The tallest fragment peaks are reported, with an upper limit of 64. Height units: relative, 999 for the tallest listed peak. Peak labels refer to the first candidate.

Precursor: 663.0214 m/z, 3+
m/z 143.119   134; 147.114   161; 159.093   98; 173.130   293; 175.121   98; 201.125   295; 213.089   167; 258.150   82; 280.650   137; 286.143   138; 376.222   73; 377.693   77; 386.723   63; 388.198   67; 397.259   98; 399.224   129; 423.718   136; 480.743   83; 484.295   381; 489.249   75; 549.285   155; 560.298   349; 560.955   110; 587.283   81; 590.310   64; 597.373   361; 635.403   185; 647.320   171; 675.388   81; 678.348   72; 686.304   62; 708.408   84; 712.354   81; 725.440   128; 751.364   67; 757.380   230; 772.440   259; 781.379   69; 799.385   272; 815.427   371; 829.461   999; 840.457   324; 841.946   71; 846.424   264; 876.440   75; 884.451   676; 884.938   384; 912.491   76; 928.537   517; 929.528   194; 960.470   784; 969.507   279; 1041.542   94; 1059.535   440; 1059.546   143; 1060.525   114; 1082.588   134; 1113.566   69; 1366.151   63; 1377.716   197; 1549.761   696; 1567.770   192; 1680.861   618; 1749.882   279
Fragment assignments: 147.114 (y1); 159.093 (imm(W)); 280.650 (b4++); 376.222 (y3); 386.723 (y6++); 388.198 (b6++); 423.718 (b7++); 480.743 (b8++); 560.298 (b4); 647.320 (b5); 675.388 (y5); 757.380 (b6-H2O); 772.440 (y6); 829.461 (y7); 846.424 (b7); 928.537 (y8); 960.470 (b8); 1041.542 (b9-H2O); 1059.535 (b9)
Likeliest peptide: [Carbamidomethyl]-RQFASQANVVGPWIQTK 0.65

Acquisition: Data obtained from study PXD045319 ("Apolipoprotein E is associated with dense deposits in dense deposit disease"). Origin (species): Homo sapiens. Sample conditions: material: laser-microdissected glomeruli (FFPE kidney biopsy); clinical group: C3 glomerulonephritis. The protease here was trypsin.